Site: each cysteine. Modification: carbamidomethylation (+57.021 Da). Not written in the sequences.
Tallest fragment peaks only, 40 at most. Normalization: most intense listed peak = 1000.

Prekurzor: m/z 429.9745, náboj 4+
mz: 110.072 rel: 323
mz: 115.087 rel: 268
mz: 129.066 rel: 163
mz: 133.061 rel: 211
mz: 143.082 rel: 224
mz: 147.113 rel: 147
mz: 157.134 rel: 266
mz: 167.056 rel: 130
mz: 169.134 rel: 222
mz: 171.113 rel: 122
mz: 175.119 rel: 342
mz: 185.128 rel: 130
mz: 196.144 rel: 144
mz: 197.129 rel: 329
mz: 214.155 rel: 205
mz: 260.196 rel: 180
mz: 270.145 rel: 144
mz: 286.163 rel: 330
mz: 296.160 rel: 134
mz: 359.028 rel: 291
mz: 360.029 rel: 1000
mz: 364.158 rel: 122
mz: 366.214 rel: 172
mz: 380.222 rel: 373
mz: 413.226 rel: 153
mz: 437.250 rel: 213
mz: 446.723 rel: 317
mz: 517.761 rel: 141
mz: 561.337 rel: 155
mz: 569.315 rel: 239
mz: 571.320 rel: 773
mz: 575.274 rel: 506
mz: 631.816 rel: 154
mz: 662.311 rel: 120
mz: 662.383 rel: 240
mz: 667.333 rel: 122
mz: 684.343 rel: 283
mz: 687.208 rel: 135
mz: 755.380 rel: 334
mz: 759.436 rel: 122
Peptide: QIAAALDAAHAN[+0.9840]GVTHR [secure, 99%]
Modified residues: deamidation on N12
Chemical formula: C72H117N25O24
Calculated monoisotopic mass: 1715.8703 Da
Intensity explained: 36%
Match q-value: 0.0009
Protein match: Serine/threonine-protein kinase PknD (pknD, P9WI79)
Protein positions: 121-137
Species: Mycobacterium tuberculosis
Precursor neutral mass: 1715.869 Da
Fragment matches: 110.072 imm(H), 175.119 y1, 214.155 a2, 296.160 b3-NH3, 366.214 b4-H2O, 413.226 y3, 437.250 b5-H2O, 446.723 y8 2+, 517.761 y10 2+, 569.315 y5, 575.274 y11 2+, 631.816 y12 2+, 667.333 y13 2+, 684.343 y6, 755.380 y7

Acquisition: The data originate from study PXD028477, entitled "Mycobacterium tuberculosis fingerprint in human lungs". Organisms in this study: Homo sapiens and Mycobacterium tuberculosis H37Rv. Sample conditions: material: exhaled breath condensate; extract: total protein, trypsin digest. The peptides result from digestion with trypsin. The peptides were measured on Q Exactive HF-X.